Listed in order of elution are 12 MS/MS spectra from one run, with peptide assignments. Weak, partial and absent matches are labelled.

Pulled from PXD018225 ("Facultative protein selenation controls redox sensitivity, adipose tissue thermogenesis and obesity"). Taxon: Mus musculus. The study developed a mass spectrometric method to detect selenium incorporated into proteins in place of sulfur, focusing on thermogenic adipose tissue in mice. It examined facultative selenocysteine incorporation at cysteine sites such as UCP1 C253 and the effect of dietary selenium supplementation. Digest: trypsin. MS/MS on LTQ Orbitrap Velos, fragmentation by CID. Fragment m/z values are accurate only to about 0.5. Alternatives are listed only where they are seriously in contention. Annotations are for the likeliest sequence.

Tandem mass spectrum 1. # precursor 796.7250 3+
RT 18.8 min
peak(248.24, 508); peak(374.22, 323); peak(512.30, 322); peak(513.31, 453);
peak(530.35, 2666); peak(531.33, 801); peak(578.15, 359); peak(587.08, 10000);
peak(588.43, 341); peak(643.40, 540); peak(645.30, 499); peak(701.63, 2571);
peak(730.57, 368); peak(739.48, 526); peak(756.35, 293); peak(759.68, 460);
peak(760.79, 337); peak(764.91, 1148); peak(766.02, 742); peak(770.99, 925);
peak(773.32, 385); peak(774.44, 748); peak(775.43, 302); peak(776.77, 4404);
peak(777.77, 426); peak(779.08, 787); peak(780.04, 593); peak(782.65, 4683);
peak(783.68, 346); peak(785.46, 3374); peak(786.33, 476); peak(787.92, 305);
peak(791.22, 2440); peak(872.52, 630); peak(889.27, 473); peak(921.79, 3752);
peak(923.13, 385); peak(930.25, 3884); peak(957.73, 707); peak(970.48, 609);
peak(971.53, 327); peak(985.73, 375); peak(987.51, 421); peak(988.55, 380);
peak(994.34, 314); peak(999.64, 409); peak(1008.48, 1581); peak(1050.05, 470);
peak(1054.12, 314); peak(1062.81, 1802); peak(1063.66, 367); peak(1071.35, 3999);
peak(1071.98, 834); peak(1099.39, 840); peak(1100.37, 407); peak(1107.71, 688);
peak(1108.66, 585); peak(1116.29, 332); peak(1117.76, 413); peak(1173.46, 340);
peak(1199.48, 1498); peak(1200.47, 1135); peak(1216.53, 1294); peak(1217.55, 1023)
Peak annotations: y7 872.52; y9 +VQ 1099.39; y14++ 785.46; b4 588.43; b3-H2O 513.31; a2 374.22; y9 iso1 1100.37
Peptide call: [+229.1629]-GDEGC[+125.0477]GAC[+125.0477]GGVQEELGRLR isolated at M+3
How sure: very low
Runners-up: [+229.1629]-DPNTETTEFSDFDLLDVLS isolated at M+1, very low
The evidence is split between these peptides.

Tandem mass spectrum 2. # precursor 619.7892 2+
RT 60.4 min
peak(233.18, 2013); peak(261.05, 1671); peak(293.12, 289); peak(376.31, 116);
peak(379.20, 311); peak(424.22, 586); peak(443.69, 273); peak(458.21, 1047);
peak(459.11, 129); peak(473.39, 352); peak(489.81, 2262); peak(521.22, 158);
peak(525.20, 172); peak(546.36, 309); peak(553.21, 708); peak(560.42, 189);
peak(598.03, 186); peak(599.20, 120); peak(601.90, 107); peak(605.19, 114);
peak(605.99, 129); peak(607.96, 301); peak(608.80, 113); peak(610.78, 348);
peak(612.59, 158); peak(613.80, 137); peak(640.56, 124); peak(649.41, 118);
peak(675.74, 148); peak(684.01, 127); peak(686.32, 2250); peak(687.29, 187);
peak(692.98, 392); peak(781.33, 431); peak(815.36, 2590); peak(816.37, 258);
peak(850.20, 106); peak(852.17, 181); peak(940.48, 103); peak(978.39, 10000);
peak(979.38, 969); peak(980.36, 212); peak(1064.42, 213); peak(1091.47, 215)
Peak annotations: y3 +PWR 458.21; y4 +C[+125.0477] 686.32; y5 +E 815.36; y6 +Y 978.39; y6++ 489.81; y7 +L 1091.47; y7++ 546.36; b2 +FL 261.05; b3 +Y 424.22; b4 +E 553.21; b5 +C[+125.0477] 781.33; b7 +PW 1064.42; a2 233.18; prec-H2O++ 610.78; y3 iso1 459.11; y4 iso1 687.29; y5 iso1 816.37; y6 iso1 979.38
Peptide call: FLYEC[+125.0477]PWR
How sure: very high
Monoisotopic mass: 1237.5590 Da; Share of listed intensity explained: 85%; Backbone bonds with an ion: 6 of 7; Order taken from the database: P6-W7

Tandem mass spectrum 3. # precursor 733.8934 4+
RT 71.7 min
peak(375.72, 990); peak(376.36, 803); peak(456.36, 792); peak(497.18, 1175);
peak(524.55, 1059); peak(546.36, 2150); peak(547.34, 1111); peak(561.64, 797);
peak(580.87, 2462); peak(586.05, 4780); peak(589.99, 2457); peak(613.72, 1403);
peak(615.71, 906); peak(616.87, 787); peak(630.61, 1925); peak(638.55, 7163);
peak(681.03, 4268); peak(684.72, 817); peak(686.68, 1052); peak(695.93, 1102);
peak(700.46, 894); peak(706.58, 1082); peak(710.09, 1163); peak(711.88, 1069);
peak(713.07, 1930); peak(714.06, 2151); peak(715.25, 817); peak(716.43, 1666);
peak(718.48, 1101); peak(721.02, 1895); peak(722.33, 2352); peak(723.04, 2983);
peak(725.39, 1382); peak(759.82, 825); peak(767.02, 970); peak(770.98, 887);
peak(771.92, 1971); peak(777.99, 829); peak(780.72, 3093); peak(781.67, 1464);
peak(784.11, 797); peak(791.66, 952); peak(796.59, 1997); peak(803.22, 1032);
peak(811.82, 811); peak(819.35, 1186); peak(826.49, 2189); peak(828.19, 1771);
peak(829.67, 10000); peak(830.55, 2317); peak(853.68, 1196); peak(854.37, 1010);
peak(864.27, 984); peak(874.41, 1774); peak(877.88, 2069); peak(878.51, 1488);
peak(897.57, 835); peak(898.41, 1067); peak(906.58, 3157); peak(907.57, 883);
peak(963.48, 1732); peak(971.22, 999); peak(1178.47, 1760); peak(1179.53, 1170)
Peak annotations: y1 +K[+229.1629] 376.36; y3 +GL 546.36; y7++ 524.55; y9++ +VL 630.61; y10++ +T 681.03; y13++ +PVT 829.67; y14+++ +P 586.05; y15++ +G 906.58; y16++ +E 971.22; b5++ 375.72; b8++ +LEE 561.64; b9 +G 1178.47; b9++ 589.99; b10++ +P 638.55; y19+++ or y12++ 780.72; y14++ or b15-H2O++ 877.88; b9 iso1 1179.53
Peptide call: C[+125.0477]DLHRLEEGPPVTTVLTREDGLK[+229.1629]
How sure: very high
Monoisotopic mass: 2931.5327 Da; Share of listed intensity explained: 44%; Backbone bonds with an ion: 10 of 22; Order taken from the database: C1-R5, L6-E7, P11-T13, V15-L16, T17-D20, G21-L22

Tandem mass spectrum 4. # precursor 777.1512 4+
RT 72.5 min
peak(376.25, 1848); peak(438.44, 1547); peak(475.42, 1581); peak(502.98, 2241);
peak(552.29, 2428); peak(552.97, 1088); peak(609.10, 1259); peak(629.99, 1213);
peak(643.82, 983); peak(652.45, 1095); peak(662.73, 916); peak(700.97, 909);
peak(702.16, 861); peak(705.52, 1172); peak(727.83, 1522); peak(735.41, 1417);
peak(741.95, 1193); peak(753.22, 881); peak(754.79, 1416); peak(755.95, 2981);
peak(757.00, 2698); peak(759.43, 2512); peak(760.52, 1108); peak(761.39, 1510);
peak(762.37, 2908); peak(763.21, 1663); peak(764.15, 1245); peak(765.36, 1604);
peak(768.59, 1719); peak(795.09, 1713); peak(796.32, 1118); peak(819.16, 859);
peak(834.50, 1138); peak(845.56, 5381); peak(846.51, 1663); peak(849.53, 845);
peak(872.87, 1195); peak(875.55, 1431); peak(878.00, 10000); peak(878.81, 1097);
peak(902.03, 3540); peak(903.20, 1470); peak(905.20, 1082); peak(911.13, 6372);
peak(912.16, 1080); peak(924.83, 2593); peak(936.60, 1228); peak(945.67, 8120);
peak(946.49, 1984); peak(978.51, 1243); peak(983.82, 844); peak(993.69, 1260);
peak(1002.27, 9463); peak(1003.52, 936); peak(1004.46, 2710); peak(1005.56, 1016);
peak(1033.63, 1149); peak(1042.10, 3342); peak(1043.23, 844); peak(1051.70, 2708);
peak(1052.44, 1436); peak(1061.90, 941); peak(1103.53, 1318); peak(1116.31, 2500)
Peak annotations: y13++ 795.09; y14++ +T 845.56; y15++ +I 902.03; y16++ +S 945.67; y17++ +I 1002.27; y18++ +V 1051.70; y19++ +E 1116.31; b5 705.52; b6 +G 762.37; b7 +L 875.55; b8 +E 1004.46; b9 +V 1103.53; b13++ 759.43; b16++ +DNT 924.83; b6 iso1 763.21; b8 iso1 1005.56
Peptide call: [+229.1629]-GLTM[+15.9949]GGLEVISITDNTPVPHN[+0.9840]GC[+125.0477]RPR
How sure: low
Runners-up: [+229.1629]-GLTM[+15.9949]GGLEVISITDN[+0.9840]TPVPHNGC[+125.0477]RPR, very low
These differ only in where the modification sits.

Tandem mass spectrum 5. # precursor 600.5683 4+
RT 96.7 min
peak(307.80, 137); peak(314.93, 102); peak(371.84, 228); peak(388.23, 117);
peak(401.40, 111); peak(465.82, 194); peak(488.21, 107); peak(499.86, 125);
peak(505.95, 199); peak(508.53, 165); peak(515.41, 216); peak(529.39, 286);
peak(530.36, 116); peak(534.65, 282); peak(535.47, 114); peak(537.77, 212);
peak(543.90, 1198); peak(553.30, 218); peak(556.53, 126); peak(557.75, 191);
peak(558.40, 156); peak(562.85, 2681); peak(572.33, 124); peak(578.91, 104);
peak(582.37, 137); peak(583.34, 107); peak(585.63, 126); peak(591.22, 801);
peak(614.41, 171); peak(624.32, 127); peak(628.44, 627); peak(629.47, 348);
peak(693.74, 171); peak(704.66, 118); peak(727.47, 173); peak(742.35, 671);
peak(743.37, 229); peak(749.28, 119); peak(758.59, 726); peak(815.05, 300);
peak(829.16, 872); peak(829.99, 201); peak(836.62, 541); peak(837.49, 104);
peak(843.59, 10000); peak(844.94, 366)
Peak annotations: y4 529.39; y5 +V 628.44; y14++ 829.16; b5 742.35; b13++ 836.62; y4 iso1 530.36; b5 iso1 743.37
Peptide call: [+229.1629]-GTPEQPQC[+125.0477]GFSNAVVQILR isolated at M+1
How sure: high
Monoisotopic mass: 2397.2314 Da; Share of listed intensity explained: 14%; Backbone bonds with an ion: 4 of 18; Order taken from the database: G1-Q5, P6-A13, Q16-R19

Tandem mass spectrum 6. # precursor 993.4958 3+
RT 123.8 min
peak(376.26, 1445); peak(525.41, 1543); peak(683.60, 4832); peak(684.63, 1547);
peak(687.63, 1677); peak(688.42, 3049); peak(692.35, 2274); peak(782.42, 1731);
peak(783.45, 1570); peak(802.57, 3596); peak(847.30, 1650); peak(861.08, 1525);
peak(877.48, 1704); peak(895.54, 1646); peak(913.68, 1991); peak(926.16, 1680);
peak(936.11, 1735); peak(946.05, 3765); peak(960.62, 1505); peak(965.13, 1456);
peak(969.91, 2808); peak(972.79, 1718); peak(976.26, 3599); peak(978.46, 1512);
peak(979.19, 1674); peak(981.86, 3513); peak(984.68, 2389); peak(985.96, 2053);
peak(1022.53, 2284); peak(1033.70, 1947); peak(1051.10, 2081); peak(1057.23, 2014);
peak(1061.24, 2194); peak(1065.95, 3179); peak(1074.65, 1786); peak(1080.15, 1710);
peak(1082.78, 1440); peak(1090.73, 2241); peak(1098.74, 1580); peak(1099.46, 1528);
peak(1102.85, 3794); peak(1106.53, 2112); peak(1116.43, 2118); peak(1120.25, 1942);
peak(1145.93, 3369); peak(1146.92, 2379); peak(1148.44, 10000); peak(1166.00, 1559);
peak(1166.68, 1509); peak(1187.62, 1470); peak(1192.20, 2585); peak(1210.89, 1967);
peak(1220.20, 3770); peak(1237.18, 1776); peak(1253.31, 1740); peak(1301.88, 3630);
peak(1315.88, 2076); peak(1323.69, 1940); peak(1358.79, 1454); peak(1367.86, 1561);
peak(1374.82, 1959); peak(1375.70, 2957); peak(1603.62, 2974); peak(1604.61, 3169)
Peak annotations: y1 +K[+229.1629] 376.26; y4 +PLP 683.60; y5 +V 782.42; y6 +L 895.54; y8++ +PG 525.41; y10 +PC[+125.0477] 1374.82; b10 1603.62; b10++ 802.57; b12++ +PC[+125.0477] 965.13; b15++ +PGL 1098.74; b16++ +V 1148.44; b18++ +PL 1253.31; b19++ +P 1301.88; y4 iso1 684.63; b10 iso1 1604.61
Peptide call: [+229.1629]-EC[+125.0477]M[+15.9949]C[+125.0477]EVEGQVPC[+125.0477]PGLVPLPK[+229.1629] isolated at M+1
How sure: high
Monoisotopic mass: 2976.4511 Da; Share of listed intensity explained: 29%; Backbone bonds with an ion: 7 of 19; Order taken from the database: E1-V10, P11-C12, P13-G14, P17-L18

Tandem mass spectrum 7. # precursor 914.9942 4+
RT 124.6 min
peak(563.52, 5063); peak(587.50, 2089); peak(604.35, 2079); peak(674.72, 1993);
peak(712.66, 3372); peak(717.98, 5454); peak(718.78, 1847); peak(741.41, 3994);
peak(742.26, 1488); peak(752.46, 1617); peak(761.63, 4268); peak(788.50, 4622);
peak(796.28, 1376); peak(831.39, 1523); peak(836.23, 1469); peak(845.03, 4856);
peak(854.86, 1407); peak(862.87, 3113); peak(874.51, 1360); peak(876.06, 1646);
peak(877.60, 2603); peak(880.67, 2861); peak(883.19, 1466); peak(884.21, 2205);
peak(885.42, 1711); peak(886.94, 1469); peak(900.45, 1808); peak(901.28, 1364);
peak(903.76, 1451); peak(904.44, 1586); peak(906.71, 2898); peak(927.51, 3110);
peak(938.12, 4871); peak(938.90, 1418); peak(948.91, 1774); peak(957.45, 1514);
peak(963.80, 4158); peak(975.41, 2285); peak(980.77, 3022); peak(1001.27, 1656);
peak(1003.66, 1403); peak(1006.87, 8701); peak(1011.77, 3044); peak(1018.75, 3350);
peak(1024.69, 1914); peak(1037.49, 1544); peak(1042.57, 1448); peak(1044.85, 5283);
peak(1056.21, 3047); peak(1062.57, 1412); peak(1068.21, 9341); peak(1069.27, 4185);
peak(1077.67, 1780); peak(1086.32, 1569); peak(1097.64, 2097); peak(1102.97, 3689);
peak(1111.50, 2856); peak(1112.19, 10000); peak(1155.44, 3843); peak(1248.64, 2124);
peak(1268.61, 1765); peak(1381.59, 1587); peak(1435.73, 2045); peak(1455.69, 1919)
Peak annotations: y3 +LDK[+229.1629] 604.35; y6 +TQF 980.77; y11++ 717.98; y12++ +S 761.63; y15++ +DFL 948.91; y18++ +LLA 1097.64; b12++ 788.50; b13++ +L 845.03; b14++ +A 880.67; b15++ +D 938.12; b16++ +F 1011.77; b17++ +L 1068.21; b18++ +S 1111.50
Peptide call: [+229.1629]-LVQHPELSNSQLLADFLSPNGGETQFLDK[+229.1629] isolated at M+1
How sure: moderate

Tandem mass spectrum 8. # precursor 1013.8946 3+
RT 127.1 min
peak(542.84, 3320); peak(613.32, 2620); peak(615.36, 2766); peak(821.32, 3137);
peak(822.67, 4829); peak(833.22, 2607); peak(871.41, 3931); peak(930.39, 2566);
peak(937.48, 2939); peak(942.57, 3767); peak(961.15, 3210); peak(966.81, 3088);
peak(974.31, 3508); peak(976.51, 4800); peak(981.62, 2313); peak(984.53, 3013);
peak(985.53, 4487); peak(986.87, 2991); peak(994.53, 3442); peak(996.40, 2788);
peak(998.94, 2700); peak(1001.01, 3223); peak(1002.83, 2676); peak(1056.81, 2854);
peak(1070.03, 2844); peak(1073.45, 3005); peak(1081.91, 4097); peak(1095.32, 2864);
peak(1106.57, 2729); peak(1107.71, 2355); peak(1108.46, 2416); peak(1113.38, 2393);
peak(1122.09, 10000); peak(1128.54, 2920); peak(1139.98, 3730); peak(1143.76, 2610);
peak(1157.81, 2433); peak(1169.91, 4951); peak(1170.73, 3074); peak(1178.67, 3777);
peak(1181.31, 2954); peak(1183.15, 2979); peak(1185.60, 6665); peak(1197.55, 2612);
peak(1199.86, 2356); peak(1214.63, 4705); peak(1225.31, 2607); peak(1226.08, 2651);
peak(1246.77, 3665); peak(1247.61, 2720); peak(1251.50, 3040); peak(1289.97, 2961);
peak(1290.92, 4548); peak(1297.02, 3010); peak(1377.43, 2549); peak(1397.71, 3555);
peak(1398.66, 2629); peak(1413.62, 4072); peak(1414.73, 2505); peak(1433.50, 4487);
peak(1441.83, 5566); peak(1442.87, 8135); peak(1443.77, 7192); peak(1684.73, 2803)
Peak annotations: y4 613.32; y9 1413.62; y11++ +EV 821.32; y18++ 1169.91; y20++ +LQ 1289.97; b6 871.41; b7 +I 984.53; b11 1397.71; b11 iso1 1398.66; y9 iso1 1414.73
Peptide call: [+229.1629]-TELQGLIGQLDEVSLEK[+229.1629]NPC[+125.0477]IR isolated at M+1
How sure: very low
Runners-up: [+229.1629]-TELQGLIGQ[+0.9840]LDEVSLEK[+229.1629]NPC[+125.0477]IR, very low

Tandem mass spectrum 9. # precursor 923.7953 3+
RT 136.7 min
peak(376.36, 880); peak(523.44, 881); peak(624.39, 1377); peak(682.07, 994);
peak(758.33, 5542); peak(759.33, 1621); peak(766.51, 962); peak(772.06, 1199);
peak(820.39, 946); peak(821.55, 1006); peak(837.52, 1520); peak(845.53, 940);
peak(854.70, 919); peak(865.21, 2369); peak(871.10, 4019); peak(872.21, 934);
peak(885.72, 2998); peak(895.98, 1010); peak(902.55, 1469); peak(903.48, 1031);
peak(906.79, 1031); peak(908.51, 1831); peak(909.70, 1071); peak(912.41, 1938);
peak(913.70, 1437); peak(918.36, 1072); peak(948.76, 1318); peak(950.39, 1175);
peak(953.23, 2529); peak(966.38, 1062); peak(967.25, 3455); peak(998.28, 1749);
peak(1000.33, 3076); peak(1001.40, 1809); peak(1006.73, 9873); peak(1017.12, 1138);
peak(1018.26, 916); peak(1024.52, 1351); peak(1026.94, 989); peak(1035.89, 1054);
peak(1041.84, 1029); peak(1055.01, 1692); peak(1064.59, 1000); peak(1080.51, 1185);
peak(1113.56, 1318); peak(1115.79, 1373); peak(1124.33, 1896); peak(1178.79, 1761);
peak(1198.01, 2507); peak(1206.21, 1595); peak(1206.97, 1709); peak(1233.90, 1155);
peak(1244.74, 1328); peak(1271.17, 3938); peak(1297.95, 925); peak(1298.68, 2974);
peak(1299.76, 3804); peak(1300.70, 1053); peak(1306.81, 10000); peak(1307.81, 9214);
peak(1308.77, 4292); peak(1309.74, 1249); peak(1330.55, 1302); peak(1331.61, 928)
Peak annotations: no assignments
Peptide call: unassigned

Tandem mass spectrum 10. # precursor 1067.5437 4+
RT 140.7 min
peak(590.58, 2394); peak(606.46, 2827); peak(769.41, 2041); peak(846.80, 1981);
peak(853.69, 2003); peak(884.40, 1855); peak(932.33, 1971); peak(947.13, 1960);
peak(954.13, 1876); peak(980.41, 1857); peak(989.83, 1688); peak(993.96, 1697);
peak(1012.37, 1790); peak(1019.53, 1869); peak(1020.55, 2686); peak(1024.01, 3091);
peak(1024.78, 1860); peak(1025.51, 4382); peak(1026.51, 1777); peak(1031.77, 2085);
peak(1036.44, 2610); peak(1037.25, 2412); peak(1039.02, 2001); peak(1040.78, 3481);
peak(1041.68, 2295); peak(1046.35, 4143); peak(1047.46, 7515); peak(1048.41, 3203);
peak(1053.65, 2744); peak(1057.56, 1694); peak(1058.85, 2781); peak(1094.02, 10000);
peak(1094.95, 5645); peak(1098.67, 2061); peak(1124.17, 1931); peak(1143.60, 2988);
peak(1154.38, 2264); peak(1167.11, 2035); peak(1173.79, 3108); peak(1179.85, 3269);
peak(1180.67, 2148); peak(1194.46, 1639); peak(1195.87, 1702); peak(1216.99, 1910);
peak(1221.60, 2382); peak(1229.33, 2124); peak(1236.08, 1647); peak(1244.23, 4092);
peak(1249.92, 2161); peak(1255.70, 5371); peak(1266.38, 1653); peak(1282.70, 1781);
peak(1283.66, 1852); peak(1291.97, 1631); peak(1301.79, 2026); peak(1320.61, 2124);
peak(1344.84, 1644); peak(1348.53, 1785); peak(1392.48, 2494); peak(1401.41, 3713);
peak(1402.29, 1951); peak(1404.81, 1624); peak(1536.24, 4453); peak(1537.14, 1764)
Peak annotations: y3 +TEK[+229.1629] 606.46; y4 +Y 769.41; y5 +D 884.40; y6 +Y 1047.46; y7 +F 1194.46; y28+++ 1124.17; b17++ 1036.44; b18++ +D 1094.02; b23++ 1344.84; b24++ +L 1401.41; b9-H2O 1179.85; b8 or y17++ 1098.67; y6 iso1 1048.41; b9-H2O iso1 1180.67
Peptide call: [+229.1629]-ELILTVLSVPPHEADN[+0.9840]LDPSDDSLGQSFYDYTEK[+229.1629]
How sure: moderate
Runners-up: [+229.1629]-ELILTVLSVPPHEADNLDPSDDSLGQSFYDYTEK[+229.1629] isolated at M+1, very low
Either deamidation, or the instrument picked a heavier isotope.

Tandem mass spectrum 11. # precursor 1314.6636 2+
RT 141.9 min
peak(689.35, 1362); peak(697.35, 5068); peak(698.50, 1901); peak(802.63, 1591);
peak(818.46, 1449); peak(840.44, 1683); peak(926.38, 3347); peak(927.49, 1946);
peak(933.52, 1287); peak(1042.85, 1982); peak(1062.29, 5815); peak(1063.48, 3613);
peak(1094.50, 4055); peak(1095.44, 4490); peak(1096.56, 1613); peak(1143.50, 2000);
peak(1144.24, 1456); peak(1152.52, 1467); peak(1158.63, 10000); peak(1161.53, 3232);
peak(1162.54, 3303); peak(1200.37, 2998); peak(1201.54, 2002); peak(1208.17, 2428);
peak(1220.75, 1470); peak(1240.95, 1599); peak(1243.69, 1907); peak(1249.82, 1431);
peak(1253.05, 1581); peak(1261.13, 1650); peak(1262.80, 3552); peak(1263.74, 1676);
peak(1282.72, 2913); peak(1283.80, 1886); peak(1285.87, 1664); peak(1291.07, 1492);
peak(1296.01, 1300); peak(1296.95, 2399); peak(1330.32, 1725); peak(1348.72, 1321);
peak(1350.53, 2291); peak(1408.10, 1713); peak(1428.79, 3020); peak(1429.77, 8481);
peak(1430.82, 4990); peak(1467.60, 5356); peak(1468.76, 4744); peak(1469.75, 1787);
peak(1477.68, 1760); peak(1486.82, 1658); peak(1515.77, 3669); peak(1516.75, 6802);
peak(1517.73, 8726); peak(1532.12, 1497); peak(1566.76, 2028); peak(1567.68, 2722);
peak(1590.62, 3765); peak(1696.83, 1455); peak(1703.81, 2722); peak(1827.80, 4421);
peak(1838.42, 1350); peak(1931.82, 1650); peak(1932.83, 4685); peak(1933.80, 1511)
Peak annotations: y4 697.35; y6 +ND 926.38; y8 +LI 1152.52; y11 +GEE 1467.60; y12 +V 1566.76; b4 689.35; b6 +IM 933.52; b7 +E 1062.29; b8 +V 1161.53; b15 1931.82; b8-H2O 1143.50; y4 iso1 698.50; y6 iso1 927.49; b7 iso1 1063.48; y11 iso1 1468.76
Peptide call: [+229.1629]-NSEQ[+0.9840]IMEVGEELINDYASK[+229.1629]
How sure: low
Runners-up: [+229.1629]-N[+0.9840]SEQIMEVGEELINDYASK[+229.1629], very low
These differ only in where the modification sits.

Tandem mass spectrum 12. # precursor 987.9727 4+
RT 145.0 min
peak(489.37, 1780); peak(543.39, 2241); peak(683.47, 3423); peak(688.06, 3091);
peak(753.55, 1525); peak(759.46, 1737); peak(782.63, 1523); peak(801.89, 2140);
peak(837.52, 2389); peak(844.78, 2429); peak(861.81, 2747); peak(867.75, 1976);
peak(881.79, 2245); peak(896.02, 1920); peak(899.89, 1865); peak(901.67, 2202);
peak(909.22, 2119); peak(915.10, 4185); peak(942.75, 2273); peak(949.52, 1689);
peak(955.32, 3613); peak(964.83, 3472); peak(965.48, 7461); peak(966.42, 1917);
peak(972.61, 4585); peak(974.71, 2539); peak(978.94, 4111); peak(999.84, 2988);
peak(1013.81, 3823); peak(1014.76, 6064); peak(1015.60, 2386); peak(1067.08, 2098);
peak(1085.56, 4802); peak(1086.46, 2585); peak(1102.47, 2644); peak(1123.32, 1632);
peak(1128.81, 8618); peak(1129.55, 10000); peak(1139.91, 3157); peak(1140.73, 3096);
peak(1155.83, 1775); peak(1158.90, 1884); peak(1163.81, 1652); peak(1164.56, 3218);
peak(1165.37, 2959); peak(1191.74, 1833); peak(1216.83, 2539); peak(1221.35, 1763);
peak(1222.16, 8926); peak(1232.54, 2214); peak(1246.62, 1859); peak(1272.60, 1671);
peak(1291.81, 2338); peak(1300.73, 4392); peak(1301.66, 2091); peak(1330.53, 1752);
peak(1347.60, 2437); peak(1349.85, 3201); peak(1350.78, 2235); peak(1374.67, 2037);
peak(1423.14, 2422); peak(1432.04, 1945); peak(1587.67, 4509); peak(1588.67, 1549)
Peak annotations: y7 942.75; y8 +A 1013.81; y15++ 915.10; y16++ +T 965.48; y19++ +AC[+125.0477]V 1164.56; y20++ +D 1222.16; y21++ +T 1272.60; y24+++ +FDG 955.32; y29+++ 1216.83; b5 972.61; b6 +I 1085.56; b7 +F 1232.54; b8 +D 1347.60; b17++ 1158.90; y19-H2O++ 1155.83; b6 iso1 1086.46
Peptide call: [+229.1629]-AEWC[+125.0477]QIFDGTDAC[+125.0477]VTPVLTFEEALHHQHN[+0.9840]R isolated at M+1
How sure: moderate
Runners-up: [+229.1629]-AEWC[+125.0477]QIFDGTDAC[+125.0477]VTPVLTFEEALHHQ[+0.9840]HNR isolated at M+1, very low; [+229.1629]-AEWC[+125.0477]QIFDGTDAC[+125.0477]VTPVLTFEEALHHQHNR isolated at M+2, very low
Either deamidation, or the instrument picked a heavier isotope.